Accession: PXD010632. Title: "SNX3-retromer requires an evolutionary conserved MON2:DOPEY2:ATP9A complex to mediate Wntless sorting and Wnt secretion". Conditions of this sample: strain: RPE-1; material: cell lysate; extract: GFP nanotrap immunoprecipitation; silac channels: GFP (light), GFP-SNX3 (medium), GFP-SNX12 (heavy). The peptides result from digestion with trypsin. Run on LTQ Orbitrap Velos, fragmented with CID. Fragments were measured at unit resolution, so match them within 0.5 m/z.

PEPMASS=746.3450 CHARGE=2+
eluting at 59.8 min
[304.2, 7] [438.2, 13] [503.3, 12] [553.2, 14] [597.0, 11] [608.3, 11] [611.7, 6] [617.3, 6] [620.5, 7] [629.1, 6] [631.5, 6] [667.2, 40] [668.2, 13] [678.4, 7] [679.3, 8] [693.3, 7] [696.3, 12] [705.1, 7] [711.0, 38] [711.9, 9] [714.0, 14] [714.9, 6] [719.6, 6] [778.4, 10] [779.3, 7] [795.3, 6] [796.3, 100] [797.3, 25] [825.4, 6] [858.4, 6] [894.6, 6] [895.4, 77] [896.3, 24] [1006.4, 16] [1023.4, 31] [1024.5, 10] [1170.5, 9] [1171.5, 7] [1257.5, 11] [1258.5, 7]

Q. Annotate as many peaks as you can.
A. y3 = 438.2 | y4 = 553.2 | y5 = 667.2 | y6 = 796.3 | y7 = 895.4 | y8 = 1023.4 | y9 = 1170.5 | y10 = 1257.5 | b5 = 597.0 | b6 = 696.3 | b7 = 825.4 | y8-NH3 = 1006.4 | y8-H2O++ = 503.3 | b6-H2O = 678.4 | b6-NH3 = 679.3 | y5 isotope = 668.2 | y6 isotope = 797.3 | y7 isotope = 896.3 | y8 isotope = 1024.5 | y9 isotope = 1171.5 | y10 isotope = 1258.5

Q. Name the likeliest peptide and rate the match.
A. YASFQVENDQER[Label:13C(6)]
Match probability: 0.99
Runners-up: none close